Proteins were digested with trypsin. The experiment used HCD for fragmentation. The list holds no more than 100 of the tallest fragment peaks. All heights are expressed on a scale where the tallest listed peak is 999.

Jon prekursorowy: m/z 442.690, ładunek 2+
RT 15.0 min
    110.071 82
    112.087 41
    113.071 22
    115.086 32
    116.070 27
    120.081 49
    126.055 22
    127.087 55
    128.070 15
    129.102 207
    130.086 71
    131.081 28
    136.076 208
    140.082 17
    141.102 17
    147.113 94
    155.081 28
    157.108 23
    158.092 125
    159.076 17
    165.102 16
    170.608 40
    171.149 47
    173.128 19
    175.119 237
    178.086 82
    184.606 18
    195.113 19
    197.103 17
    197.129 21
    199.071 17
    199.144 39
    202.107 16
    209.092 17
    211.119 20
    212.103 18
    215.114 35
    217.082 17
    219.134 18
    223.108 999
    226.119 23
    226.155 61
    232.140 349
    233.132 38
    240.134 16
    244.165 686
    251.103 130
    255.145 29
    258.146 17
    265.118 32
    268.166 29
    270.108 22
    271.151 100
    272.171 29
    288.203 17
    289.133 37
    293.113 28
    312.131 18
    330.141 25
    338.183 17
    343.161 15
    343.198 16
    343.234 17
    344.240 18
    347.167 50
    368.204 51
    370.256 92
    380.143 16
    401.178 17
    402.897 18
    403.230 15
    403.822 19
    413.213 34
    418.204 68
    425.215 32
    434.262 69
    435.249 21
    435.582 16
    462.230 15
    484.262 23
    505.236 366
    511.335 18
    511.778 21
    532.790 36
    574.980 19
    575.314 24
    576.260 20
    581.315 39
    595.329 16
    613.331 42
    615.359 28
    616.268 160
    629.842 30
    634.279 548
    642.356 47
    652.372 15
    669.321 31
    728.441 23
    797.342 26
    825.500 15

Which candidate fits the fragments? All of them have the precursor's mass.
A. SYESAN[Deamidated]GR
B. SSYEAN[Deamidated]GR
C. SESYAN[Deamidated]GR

A, peptide SYESAN[Deamidated]GR. Matched b and y ion counts: 9 for A, 5 for B and 6 for C.

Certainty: 0.99
Interpreted peaks:
  112.087 imm. R-NH3
  131.081 SA-CO internal
  136.076 imm. Y
  157.108 y1-H2O
  158.092 y1-NH3
  159.076 SA internal
  175.119 y1
  199.071 ES-H2O internal
  215.114 y2-NH3
  217.082 ES internal
  223.108 a2
  232.140 y2
  251.103 b2
  265.118 YE-CO internal
  293.113 YE internal
  330.141 y3-NH3
  347.167 y3
  380.143 b3
  401.178 y4-NH3
  418.204 y4
  505.236 y5
  616.268 y6-H2O
  634.279 y6
  797.342 y7